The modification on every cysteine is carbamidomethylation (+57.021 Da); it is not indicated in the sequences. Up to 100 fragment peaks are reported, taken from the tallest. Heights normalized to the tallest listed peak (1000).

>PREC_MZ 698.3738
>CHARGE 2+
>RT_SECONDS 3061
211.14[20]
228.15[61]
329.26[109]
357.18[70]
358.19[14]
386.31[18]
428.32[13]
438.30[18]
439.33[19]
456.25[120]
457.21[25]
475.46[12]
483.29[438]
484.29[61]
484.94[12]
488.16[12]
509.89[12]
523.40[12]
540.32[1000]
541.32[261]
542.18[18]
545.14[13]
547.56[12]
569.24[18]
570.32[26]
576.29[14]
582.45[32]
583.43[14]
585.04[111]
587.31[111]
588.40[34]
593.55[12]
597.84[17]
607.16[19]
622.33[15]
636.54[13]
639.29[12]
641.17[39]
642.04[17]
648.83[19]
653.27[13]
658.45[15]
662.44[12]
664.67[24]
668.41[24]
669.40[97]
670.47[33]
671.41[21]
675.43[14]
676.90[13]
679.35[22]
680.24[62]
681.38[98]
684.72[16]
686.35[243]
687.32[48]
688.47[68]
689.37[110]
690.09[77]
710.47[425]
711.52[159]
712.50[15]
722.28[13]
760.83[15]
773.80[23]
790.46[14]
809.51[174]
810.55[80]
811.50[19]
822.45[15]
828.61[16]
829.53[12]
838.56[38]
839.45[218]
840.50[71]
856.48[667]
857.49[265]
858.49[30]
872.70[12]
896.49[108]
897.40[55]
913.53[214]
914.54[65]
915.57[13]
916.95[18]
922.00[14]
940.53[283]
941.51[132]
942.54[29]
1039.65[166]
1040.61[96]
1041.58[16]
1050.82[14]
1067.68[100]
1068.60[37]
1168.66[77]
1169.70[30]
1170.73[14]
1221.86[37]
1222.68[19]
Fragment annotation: y_5 at 483.29 | y_6 +G at 540.32 | y_7 +K(+42.01) at 710.47 | y_8 +V at 809.51 | y_9 +M at 940.53 | y_10 +V at 1039.65 | y_11 +E at 1168.66 | y_11^2+ at 585.04 | b_2 +NL at 228.15 | b_3 +E at 357.18 | b_4 +V at 456.25 | b_5 +M at 587.31 | b_6 +V at 686.35 | b_7 +K(+42.01) at 856.48 | b_8 +G at 913.53 | b_10 +PG at 1067.68 | b_2-NH3 at 211.14 | b_5-NH3 at 570.32 | b_6-H2O at 668.41 | b_6-NH3 at 669.40 | b_7-H2O at 838.56 | b_7-NH3 at 839.45 | b_8-NH3 at 896.49 | y_3 or a_3 at 329.26 | prec-H2O^2+ at 689.37 | b_3 13C at 358.19 | b_4 13C at 457.21 | y_5 13C at 484.29 | y_6 13C at 541.32 | b_5 13C at 588.40 | b_6-NH3 13C at 670.47 | b_6 13C at 687.32 | y_7 13C at 711.52 | y_8 13C at 810.55 | b_7-NH3 13C at 840.50 | b_7 13C at 857.49 | b_8-NH3 13C at 897.40 | b_8 13C at 914.54 | y_9 13C at 941.51 | y_10 13C at 1040.61 | b_10 13C at 1068.60 | y_11 13C at 1169.70
Suggested sequence: NLEVMVK(+42.01)GPGPGR, probability 99%
Modified residues: acetylation on K7
Chemical formula: C60H102N18O18S
Mass error: -0.7 ppm
Share of listed intensity explained: 84%
Bond coverage: 8 of 12
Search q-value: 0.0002
Order not fixed by the main ion series: N1-L2, P9-G10, P11-R13

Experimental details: Digest: trypsin. Instrument: LTQ Orbitrap Elite, CID. The fragment scans are low resolution (about ±0.5 m/z).